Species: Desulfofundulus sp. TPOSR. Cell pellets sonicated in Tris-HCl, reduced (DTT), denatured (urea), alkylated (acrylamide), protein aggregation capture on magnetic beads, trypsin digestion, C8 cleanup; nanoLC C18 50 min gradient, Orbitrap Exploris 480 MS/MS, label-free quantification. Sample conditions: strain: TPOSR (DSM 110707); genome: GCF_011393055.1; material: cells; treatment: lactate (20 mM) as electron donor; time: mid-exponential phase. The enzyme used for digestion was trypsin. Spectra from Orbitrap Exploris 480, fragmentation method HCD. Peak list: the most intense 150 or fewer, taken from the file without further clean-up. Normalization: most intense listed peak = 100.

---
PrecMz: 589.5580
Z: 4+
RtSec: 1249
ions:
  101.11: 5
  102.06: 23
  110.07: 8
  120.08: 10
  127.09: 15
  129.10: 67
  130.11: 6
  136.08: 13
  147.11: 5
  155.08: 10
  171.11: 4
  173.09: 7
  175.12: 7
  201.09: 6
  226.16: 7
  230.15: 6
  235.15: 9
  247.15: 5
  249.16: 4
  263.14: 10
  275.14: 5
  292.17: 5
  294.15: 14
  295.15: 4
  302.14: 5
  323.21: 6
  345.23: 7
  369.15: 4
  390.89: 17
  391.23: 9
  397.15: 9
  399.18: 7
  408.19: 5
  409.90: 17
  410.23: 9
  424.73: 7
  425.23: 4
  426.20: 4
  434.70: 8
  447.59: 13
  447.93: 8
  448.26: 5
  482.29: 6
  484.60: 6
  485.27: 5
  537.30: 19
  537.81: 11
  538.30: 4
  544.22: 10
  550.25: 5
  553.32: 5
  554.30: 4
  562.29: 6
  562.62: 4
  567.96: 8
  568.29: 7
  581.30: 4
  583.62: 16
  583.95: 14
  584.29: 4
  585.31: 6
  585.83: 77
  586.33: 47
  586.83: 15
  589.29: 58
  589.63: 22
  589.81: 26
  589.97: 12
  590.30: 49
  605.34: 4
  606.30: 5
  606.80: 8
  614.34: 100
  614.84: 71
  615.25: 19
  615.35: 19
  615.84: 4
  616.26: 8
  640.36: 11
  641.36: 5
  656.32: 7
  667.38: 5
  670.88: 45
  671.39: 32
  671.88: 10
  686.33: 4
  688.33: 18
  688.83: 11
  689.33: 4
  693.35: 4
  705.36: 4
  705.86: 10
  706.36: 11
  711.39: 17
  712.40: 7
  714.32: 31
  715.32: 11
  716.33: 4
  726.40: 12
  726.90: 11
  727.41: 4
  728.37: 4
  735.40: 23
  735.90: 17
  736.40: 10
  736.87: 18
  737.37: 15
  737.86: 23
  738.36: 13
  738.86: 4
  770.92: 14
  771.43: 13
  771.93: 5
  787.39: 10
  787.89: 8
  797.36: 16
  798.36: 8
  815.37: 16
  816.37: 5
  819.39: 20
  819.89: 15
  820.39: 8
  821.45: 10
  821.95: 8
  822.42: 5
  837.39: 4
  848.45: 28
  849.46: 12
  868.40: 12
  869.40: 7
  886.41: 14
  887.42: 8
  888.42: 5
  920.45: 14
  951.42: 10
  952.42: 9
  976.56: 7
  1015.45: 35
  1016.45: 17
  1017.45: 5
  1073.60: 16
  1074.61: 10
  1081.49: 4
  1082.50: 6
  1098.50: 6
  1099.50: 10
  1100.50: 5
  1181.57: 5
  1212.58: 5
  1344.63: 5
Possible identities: {"DSGHFAVTAEIGPPKHASAHGIR": "high, 99%"}
PTMs: none | Molecular formula: C103H159N33O31 | Explained intensity: 61% | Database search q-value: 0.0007 | Neutral mass: 2354.203 Da
What each peak is: 101.11 imm. K | 102.06 imm. E | 110.07 imm. H | 120.08 imm. F | 127.09 internal-GP-CO | 155.08 internal-GP | 171.11 internal-AV | 173.09 internal-TA | 175.12 y1 | 201.09 internal-AE | 226.16 internal-PK | 302.14 internal-TAE | 323.21 internal-PPK | 345.23 y3 | 369.15 a4 | 390.89 y11+++ | 397.15 b4 | 399.18 b8-H2O++ | 408.19 b8++ | 409.90 y12+++ | 410.23 y12+++ 13C | 424.73 y8++ | 425.23 y8++ 13C | 434.70 b9-H2O++ | 447.59 y13+++ | 447.93 y13+++ 13C | 448.26 y13+++ 13C2 | 482.29 y4 | 537.30 y10++ | 537.81 y10++ 13C | 544.22 b5 | 553.32 y5 | 585.83 y11++ | 586.33 y11++ 13C | 586.83 y11++ 13C2 | 605.34 y12-H2O++ | 614.34 y12++ | 614.84 y12++ 13C | 615.25 b6 | 615.35 y12++ 13C2 | 616.26 b6 13C | 640.36 y6 | 641.36 y6 13C | 670.88 y13++ | 671.39 y13++ 13C | 671.88 y13++ 13C2 | 686.33 a7 | 711.39 y7 | 712.40 y7 13C | 714.32 b7 | 715.32 b7 13C | 716.33 b7 13C2 | 726.40 y14-H2O++ | 726.90 y14-H2O++ 13C | 735.40 y14++ | 735.90 y14++ 13C | 736.40 y14++ 13C2 | 770.92 y15++ | 771.43 y15++ 13C | 771.93 y15++ 13C2 | 797.36 b8-H2O | 798.36 b8-H2O 13C | 815.37 b8 | 816.37 b8 13C | 821.45 y16++ | 821.95 y16++ 13C | 848.45 y8 | 849.46 y8 13C | 868.40 b9-H2O | 869.40 b9-H2O 13C | 886.41 b9 | 887.42 b9 13C | 888.42 b9 13C2 | 976.56 y9 | 1015.45 b10 | 1016.45 b10 13C | 1017.45 b10 13C2 | 1073.60 y10 | 1074.61 y10 13C